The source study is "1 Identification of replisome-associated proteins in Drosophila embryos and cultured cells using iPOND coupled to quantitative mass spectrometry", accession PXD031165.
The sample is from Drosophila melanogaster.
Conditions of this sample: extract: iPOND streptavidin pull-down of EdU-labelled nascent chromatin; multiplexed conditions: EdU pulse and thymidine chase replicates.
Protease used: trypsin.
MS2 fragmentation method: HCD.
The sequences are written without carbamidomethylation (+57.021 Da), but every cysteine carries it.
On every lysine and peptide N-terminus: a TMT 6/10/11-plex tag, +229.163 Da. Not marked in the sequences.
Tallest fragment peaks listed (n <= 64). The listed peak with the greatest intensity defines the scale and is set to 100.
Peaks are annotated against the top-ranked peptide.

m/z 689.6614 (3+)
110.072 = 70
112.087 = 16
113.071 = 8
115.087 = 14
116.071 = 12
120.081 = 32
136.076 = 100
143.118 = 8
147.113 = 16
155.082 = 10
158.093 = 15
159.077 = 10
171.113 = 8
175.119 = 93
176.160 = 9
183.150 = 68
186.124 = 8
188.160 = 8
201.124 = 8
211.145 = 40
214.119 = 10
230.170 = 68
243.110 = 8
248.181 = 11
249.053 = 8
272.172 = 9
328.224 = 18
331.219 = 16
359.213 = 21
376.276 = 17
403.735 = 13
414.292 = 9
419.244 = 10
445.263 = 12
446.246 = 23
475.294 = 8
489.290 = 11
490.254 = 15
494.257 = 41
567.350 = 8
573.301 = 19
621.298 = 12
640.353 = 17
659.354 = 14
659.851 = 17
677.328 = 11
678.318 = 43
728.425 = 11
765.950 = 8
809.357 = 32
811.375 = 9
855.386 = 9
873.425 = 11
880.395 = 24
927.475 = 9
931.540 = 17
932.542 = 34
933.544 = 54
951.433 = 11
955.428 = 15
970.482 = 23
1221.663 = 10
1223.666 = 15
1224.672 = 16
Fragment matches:
- y1, 175.12
- y3, 419.24
- y5, 677.33
- y8²⁺, 494.26
- b1, 359.21
- b2, 490.25
- b3, 621.30
- b4, 678.32
- b5, 809.36
- b6, 880.40
- b7, 951.43
- y1-NH3, 158.09
- y7-NH3, 873.43
- y8-NH3, 970.48
- a1, 331.22
- immonium R-NH3, 112.09
- whole tag, 230.17
Call: EMMGMAAEPGREELMR, firm
Elemental formula: C81[13C]4H144N23[15N]O27S4
Error: +0.2 ppm
Explained intensity: 35%
Backbone bonds with an ion: 11 of 15
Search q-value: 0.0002
Protein: Mitochondrial-processing peptidase subunit alpha (Mppa, Q7K3W2)
Position in protein: 441-456
Taxon: Drosophila melanogaster
Precursor neutral mass: 2065.962 Da
Order taken from the database: P9-R11, L14-M15